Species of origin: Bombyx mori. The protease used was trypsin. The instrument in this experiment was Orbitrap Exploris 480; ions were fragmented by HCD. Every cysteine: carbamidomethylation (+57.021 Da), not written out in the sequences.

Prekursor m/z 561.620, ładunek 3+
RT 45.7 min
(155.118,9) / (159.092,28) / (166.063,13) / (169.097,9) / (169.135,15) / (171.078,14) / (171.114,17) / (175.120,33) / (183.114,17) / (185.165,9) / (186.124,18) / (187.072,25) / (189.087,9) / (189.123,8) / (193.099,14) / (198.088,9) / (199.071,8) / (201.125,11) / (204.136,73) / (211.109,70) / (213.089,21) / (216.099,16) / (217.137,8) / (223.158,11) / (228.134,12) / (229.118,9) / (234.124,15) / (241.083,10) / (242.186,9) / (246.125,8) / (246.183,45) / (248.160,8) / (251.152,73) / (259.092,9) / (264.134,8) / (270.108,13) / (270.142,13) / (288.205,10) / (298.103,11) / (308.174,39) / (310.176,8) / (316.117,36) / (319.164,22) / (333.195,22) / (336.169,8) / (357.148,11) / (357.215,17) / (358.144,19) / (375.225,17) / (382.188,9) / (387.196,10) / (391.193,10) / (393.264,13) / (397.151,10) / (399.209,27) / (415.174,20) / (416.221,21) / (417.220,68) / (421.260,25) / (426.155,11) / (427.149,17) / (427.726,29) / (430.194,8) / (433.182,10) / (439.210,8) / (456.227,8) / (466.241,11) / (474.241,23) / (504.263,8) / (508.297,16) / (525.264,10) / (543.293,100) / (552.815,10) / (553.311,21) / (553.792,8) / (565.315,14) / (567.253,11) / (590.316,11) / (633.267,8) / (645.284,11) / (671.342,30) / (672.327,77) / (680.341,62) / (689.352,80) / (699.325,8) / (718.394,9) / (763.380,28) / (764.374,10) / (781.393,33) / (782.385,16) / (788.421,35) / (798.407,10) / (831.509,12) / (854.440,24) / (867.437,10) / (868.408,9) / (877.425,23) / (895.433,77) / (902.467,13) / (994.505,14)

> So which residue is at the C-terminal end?
K, lysine.

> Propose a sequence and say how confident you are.
LHGISGDTNVQGEEVK
Match probability: 99%

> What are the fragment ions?
a2 at 223.158, y2 at 246.183, b2 at 251.152, internal GEE-H2O at 298.103, b3 at 308.174, internal GEE at 316.117, y3-H2O at 357.215, y3 at 375.225, b8-H2O(2+) at 382.188, b8(2+) at 391.193, a4 at 393.264, b4 at 421.260, internal DTNV at 430.194, b9-H2O(2+) at 439.210, y4 at 504.263, b5 at 508.297, b6 at 565.315, y6-H2O at 671.342, y6-NH3 at 672.327, b7 at 680.341, y6 at 689.352, b8-H2O at 763.380, b8 at 781.393, y7 at 788.421, a9 at 867.437, b9-H2O at 877.425, b9 at 895.433, y8 at 902.467, b10 at 994.505

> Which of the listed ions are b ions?
b2, b3, b4, b5, b6, b7, b8, b9 and b10.

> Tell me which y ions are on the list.
y2, y3, y4, y6, y7 and y8.

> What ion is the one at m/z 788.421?
The peak at m/z 788.421 is assigned to y7, which represents the last 7 residues (VQGEEVK), charge 1+.

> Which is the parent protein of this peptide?
Fructose-1,6-bisphosphatase isozyme 2 (732915, Q1HQ57), residues 59 to 74.